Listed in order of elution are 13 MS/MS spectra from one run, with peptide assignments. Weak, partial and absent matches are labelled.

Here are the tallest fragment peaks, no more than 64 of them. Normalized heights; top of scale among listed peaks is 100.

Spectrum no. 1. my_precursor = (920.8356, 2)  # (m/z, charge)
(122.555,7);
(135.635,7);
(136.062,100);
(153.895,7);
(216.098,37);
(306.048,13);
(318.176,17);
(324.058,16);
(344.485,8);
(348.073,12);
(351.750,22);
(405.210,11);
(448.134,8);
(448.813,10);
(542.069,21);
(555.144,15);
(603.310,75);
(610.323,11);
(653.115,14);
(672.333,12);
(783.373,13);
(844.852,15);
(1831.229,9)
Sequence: SQSS[Phospho]DTEQQS[Phospho]PTSGGGK
ID confidence: 35%
Other candidates: SQS[Phospho]SDTEQQS[Phospho]PTSGGGK (35%); SQSSDT[Phospho]EQQS[Phospho]PTSGGGK (20%); other (10%)
Peak labels, taking the likeliest candidate: 318.18 y4 | 405.21 y5 | 603.31 y7 | 216.10 b2 | 672.33 y8-H3PO4

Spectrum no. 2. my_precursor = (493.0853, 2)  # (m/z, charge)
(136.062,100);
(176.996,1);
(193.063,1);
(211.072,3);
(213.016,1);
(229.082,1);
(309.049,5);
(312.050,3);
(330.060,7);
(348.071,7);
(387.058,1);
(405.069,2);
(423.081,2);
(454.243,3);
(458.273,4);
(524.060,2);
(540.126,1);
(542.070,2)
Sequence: unidentified

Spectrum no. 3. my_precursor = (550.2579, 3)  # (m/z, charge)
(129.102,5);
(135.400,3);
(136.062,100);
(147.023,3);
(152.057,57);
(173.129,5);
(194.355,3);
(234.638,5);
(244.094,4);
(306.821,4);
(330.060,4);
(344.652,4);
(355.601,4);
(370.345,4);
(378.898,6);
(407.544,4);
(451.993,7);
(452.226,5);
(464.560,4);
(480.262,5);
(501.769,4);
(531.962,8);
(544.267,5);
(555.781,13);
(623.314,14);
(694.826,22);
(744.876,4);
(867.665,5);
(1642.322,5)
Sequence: unassigned

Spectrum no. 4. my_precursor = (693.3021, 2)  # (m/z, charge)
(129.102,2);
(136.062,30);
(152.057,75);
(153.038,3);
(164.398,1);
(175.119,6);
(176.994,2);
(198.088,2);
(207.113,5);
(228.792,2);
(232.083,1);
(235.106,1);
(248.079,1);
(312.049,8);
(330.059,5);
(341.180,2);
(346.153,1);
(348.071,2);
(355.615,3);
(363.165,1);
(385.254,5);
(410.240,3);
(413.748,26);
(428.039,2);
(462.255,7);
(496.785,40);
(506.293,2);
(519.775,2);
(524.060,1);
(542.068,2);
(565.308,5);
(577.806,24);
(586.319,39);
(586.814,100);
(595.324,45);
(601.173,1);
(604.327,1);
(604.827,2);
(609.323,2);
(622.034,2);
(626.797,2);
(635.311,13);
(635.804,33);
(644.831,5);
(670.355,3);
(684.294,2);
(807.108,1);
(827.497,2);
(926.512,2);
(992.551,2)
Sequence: unidentified

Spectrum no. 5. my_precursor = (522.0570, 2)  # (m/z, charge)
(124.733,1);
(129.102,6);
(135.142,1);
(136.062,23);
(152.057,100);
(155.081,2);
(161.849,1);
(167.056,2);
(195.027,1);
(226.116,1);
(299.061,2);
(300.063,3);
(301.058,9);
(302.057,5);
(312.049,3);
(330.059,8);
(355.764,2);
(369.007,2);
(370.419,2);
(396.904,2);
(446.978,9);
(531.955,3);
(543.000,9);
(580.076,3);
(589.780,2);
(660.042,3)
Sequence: unknown

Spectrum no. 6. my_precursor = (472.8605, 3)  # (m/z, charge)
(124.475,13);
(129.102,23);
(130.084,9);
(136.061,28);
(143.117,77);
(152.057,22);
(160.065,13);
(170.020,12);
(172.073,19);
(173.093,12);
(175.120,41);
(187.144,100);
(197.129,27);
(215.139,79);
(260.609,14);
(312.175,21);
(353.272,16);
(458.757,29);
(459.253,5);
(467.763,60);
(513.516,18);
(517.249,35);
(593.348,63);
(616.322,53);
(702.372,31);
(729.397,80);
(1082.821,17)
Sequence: unassigned

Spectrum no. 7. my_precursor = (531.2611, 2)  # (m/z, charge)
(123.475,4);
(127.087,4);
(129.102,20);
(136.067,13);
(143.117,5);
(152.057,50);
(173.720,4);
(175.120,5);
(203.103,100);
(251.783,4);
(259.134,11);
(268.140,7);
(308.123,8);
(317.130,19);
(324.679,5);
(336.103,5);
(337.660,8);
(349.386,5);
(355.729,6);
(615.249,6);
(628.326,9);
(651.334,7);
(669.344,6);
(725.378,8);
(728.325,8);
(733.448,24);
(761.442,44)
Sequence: no reliable match

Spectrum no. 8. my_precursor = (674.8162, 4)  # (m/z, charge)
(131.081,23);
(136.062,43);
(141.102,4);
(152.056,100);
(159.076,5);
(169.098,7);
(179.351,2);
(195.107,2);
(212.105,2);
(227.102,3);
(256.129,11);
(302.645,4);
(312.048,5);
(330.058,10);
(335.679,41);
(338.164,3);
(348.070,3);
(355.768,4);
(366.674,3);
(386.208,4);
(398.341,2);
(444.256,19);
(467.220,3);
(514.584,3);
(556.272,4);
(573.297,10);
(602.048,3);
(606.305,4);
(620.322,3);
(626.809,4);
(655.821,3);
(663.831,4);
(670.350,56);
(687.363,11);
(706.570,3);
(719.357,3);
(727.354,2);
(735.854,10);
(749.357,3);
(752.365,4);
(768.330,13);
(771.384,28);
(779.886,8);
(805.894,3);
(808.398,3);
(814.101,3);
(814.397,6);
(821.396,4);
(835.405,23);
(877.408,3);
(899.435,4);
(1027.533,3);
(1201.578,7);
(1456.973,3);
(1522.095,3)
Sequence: no confident match

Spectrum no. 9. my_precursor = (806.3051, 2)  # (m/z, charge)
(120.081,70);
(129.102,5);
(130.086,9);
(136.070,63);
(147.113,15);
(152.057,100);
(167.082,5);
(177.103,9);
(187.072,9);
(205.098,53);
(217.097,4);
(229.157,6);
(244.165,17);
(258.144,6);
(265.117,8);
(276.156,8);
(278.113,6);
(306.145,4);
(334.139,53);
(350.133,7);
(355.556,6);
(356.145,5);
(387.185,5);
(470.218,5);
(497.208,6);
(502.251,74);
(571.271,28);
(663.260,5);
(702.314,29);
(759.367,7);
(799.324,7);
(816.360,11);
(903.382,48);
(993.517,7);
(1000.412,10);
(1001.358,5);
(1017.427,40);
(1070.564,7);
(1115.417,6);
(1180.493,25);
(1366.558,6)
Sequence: FGEYNSNMS[Phospho]PEEK
ID confidence: 99%
Other candidates: none in contention
Chemical formula: C65H95N16O28PS; Bond coverage: 7 of 12
Peak labels: 147.11 y1 | 276.16 y2 | 502.25 y4 | 1001.36 y8 | 1115.42 y9 | 205.10 b2 | 334.14 b3 | 497.21 b4 | 129.10 y1-H2O | 130.09 y1-NH3 | 258.14 y2-H2O | 387.19 y3-H2O | 571.27 y5-H3PO4 | 702.31 y6-H3PO4 | 816.36 y7-H3PO4 | 903.38 y8-H3PO4 | 1017.43 y9-H3PO4 | 1180.49 y10-H3PO4 | 1366.56 y12-H3PO4 | 177.10 a2 | 306.15 a3 | 187.07 GE internal | 278.11 YN internal | 350.13 GEY internal | 356.15 PEE internal | 120.08 immonium F

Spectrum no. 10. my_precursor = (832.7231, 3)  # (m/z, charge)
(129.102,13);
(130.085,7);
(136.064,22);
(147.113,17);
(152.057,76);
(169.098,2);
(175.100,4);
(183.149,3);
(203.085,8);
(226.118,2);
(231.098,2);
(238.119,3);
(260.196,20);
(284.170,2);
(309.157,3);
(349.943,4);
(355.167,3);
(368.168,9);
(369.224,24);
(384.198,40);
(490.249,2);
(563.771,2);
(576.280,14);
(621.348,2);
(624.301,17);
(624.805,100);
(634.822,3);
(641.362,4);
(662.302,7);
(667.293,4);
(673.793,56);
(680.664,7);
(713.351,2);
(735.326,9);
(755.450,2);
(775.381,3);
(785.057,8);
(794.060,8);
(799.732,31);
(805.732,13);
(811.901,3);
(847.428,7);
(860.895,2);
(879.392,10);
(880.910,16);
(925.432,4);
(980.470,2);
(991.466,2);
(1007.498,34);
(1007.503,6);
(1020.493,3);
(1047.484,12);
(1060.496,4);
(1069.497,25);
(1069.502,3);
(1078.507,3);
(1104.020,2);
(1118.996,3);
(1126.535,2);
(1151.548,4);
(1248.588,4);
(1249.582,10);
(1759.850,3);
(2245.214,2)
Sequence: no peptide assigned

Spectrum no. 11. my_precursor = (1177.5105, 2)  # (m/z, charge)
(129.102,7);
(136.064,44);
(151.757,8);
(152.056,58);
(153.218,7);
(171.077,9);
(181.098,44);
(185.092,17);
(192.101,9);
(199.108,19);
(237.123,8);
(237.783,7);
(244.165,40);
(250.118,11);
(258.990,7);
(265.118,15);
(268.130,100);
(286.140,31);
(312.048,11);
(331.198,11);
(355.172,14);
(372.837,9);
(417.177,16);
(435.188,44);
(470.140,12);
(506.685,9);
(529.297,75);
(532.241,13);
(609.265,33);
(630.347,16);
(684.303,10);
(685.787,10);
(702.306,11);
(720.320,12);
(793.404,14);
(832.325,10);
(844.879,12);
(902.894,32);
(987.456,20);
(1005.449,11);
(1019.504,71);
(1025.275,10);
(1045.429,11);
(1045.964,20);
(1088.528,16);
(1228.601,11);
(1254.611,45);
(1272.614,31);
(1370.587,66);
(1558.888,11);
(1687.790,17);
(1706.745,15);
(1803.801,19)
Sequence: YTPTSPSYSPSS[Phospho]PEYTPTSPK
ID confidence: 95%
Other candidates: none in contention
Chemical formula: C102H149N22O40P; Bond coverage: 9 of 20
Peak labels: 244.17 y2 | 331.20 y3 | 529.30 y5 | 630.35 y6 | 793.40 y7 | 1019.50 y9 | 1370.59 y12 | 685.79 y12^2+ | 902.89 y16^2+ | 265.12 b2 | 129.10 y1-H2O | 1088.53 y10-H3PO4 | 1272.61 y12-H3PO4 | 532.24 b5-H2O | 237.12 a2 | 268.13 PTS-H2O internal | 286.14 PTS internal | 435.19 SPSY internal

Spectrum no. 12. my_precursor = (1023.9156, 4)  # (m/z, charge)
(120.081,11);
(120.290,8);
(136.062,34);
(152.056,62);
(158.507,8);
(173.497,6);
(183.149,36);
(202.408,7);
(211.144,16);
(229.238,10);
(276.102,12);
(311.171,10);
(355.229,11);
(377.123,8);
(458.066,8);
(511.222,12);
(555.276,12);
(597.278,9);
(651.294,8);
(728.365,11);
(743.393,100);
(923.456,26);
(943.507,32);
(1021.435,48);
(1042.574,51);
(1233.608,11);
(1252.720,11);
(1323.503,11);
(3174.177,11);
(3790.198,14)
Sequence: no reliable match

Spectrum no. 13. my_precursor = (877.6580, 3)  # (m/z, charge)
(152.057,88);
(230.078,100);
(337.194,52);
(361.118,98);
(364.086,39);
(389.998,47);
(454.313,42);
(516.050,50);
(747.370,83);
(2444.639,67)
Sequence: unknown

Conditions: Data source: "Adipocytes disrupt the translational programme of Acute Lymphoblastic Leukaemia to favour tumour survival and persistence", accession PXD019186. Sampled organism(s): Homo sapiens. The digest was prepared with trypsin. Measured on Q Exactive.